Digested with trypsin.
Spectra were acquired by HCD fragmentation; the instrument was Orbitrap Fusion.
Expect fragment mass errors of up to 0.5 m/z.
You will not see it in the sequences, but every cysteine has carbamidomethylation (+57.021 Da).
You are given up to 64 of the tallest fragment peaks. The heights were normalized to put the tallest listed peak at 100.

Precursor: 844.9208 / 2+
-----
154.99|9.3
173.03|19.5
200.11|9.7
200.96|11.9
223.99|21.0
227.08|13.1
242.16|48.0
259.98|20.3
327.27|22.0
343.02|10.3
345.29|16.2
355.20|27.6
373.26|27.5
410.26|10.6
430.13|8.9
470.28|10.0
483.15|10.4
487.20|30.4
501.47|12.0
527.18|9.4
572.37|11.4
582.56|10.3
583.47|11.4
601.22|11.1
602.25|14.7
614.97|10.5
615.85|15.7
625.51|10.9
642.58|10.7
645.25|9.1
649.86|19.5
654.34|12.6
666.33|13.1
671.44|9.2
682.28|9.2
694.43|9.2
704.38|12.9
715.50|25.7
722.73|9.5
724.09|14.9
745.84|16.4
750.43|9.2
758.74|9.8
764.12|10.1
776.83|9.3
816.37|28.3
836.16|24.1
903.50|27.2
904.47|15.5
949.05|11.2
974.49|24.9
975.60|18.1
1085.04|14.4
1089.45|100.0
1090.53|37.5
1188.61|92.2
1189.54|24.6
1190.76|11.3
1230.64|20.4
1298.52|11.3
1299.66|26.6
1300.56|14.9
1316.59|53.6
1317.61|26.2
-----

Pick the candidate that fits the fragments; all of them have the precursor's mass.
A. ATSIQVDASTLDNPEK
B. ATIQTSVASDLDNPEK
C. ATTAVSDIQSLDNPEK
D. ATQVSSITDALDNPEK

Best fit: A

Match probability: 99%
Matched peaks: b2-H2O 154.99 | b2 173.03 | b3-H2O 242.16 | b3 259.98 | a4 345.29 | b4-H2O or y3-H2O 355.20 | y3 or b4 373.26 | y4-NH3 470.28 | b5-H2O 483.15 | y4 487.20 | b5 501.47 | a6 572.37 | y5 602.25 | y7 816.37 | precursor-H2O^2 836.16 | y8 903.50 | y8 M+1 904.47 | y9 or b10 974.49 | y10 1089.45 | y10 M+1 1090.53 | y11 1188.61 | y11 M+1 1189.54 | b13-H2O or y12-H2O 1298.52 | b13-NH3 or y12-NH3 1299.66 | y12 1316.59 | y12 M+1 1317.61